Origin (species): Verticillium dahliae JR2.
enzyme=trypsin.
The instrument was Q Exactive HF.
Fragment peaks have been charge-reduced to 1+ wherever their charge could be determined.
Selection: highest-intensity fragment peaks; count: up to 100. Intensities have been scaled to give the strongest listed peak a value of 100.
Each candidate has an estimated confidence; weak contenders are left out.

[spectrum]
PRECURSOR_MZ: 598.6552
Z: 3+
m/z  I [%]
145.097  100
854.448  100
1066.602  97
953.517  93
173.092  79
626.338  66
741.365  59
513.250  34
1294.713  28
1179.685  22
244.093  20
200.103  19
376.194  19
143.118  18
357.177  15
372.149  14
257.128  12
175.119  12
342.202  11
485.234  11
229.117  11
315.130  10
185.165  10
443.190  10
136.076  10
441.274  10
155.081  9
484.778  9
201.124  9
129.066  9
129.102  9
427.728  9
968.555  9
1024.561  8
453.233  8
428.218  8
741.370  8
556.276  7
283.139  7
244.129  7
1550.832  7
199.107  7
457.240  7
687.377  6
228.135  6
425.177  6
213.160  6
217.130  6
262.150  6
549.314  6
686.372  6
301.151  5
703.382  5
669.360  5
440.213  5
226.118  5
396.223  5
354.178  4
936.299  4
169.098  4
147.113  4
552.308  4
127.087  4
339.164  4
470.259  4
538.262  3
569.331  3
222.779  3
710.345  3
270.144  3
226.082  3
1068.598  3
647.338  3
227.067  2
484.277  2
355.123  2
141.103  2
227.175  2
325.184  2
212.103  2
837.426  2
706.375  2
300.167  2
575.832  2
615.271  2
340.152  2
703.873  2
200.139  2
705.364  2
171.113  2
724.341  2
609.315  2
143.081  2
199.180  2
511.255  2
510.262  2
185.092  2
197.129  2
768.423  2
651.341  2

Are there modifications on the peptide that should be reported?
No, there is none to report.

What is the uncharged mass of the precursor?
1792.944 Da = 3 × (m/z − 1.00728).

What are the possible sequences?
{"TAAGAQDILVLDIHNSR": 0.99}

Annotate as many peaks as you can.
  175.119 y1
  262.150 y2
  376.194 y3
  513.250 y4
  257.128 y4²⁺
  626.338 y5
  741.365 y6
  854.448 y7
  427.728 y7²⁺
  953.517 y8
  1066.602 y9
  1179.685 y10
  1294.713 y11
  1550.832 y14
  173.092 b2
  244.129 b3
  301.151 b4
  615.271 b7
  609.315 y5-NH3
  724.341 y6-NH3
  837.426 y7-NH3
  703.382 y12-NH3²⁺
  155.081 b2-H2O
  226.118 b3-H2O
  283.139 b4-H2O
  354.178 b5-H2O
  710.345 b8-H2O
  145.097 a2
  129.066 internal-AG
  143.081 internal-AA
  185.165 internal-LV-CO
  199.180 internal-IL-CO
  200.103 internal-AQ
  201.124 internal-DI-CO
  213.160 internal-LV
  227.175 internal-IL
  229.117 internal-DI
  244.093 internal-QD
  315.130 internal-AQD
  342.202 internal-DIL
  357.177 internal-QDI
  372.149 internal-GAQD
  441.274 internal-DILV
  470.259 internal-QDIL

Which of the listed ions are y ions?
y1, y2, y3, y4, y5, y6, y7, y8, y9, y10, y11 and y14.